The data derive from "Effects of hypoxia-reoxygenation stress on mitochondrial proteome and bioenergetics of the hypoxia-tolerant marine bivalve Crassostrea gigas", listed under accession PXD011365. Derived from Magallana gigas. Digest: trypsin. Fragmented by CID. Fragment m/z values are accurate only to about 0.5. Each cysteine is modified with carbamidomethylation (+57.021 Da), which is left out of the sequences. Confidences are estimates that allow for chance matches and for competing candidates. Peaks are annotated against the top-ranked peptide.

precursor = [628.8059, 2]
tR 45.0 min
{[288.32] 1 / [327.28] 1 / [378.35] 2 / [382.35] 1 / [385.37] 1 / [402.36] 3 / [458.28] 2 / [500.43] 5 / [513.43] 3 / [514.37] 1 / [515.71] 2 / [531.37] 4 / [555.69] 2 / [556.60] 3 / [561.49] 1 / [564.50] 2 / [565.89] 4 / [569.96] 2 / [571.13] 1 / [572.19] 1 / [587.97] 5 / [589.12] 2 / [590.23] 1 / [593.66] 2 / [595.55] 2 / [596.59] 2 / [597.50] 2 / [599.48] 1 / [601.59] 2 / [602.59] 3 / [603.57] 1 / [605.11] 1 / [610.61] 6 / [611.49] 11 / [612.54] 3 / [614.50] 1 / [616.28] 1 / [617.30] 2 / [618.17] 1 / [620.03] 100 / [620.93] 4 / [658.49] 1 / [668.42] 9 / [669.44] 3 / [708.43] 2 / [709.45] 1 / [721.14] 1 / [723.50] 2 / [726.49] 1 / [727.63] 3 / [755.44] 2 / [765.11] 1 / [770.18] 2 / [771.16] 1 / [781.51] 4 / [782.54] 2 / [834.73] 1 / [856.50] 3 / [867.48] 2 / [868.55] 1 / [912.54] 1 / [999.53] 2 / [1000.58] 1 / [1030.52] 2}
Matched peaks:
* 402.36 = y3 +LNR
* 531.37 = y4 +E
* 668.42 = y5 +H
* 781.51 = y6 +I
* 999.53 = y8 +SM
* 500.43 = y8++
* 564.50 = y9++ +Q
* 513.43 = y4-H2O
* 620.03 = parent-H2O++
* 669.44 = y5 iso1
* 782.54 = y6 iso1
* 1000.58 = y8 iso1
Best hit: EQSMIHELNR
How sure: 0.99
Not ruled out: none
Molecular formula: C51H85N17O18S
Monoisotopic mass: 1255.5979 Da
Backbone bonds with an ion: 6 of 9
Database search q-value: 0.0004
Order not shown by the fragments: S3-M4, L8-R10